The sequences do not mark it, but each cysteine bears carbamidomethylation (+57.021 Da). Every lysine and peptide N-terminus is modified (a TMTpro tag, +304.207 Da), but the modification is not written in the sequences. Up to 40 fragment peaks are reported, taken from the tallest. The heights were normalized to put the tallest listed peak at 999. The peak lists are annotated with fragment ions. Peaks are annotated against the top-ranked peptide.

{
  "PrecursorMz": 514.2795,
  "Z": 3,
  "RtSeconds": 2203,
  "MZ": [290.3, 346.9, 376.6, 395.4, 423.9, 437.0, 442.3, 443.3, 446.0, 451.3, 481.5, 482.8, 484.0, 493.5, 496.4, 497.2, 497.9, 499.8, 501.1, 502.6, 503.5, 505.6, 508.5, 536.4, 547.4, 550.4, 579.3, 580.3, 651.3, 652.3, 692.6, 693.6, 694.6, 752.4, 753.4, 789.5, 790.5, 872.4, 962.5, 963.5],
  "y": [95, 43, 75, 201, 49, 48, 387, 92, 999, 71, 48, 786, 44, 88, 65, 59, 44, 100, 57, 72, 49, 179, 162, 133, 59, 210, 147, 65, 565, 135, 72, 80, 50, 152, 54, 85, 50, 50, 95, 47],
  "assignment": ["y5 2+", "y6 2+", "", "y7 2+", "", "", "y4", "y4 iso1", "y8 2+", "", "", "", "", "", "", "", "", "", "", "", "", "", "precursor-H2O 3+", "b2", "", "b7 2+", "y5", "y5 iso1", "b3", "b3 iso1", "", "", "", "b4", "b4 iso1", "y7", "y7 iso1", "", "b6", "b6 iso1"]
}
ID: ACDTPLHPLGR (99%)
Calculated mass: 1539.8152 Da; Precursor mass error: +0.9 ppm; Matched intensity: 63%; Cleavages seen: 6 of 10; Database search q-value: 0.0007; Source protein: Alsin (ALS2, Q96Q42); Location: 1375-1385; Taxon: Homo sapiens; Neutral mass: 1539.817 Da

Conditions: Species sampled: Homo sapiens. Sample conditions: material: retina (macular punch inferior to fovea); mixed in multiplex: post-mortem interval 12 h and 18 h, 7 donors; fraction: high pH fraction 22% acetonitrile. Digestion enzyme: trypsin. Measured on Orbitrap Eclipse (CID). Fragment masses are of low resolution, good to about 0.5 m/z.